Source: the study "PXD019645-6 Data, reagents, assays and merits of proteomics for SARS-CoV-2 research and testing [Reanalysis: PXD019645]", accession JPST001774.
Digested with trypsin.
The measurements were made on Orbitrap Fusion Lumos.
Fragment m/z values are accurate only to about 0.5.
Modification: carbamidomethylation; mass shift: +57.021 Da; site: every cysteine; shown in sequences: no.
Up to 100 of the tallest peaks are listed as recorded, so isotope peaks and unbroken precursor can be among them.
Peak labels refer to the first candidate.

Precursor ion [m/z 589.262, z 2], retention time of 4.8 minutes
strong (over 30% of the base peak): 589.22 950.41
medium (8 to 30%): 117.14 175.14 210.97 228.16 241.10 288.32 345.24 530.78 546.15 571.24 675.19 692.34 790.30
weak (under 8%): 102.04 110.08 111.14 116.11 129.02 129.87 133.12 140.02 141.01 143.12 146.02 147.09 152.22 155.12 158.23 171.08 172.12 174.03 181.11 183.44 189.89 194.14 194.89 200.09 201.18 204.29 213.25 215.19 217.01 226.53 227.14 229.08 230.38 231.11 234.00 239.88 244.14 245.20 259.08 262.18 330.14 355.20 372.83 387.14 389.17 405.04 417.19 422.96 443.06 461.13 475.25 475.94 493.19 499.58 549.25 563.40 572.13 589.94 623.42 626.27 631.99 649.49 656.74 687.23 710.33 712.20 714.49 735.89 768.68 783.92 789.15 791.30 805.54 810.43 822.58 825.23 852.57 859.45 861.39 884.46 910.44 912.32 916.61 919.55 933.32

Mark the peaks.
175.14: y1+ +R, 288.32: y2+ +L, 417.19: y3+ +E, 546.15: y4+ +E, 675.19: y5+ +E, 790.30: y6+ +D, 950.41: y7+ +C, 475.94: y7++, 228.16: b2+ +VQ, 933.32: y7-NH3+, 200.09: a2+, 791.30: y6+ isotope

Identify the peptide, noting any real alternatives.
VQCDEEELR [99%]

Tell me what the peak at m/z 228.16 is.
m/z 228.16 is identified as b2+, representing the first 2 residues (VQ), charge 1+.

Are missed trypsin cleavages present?
No missed sites.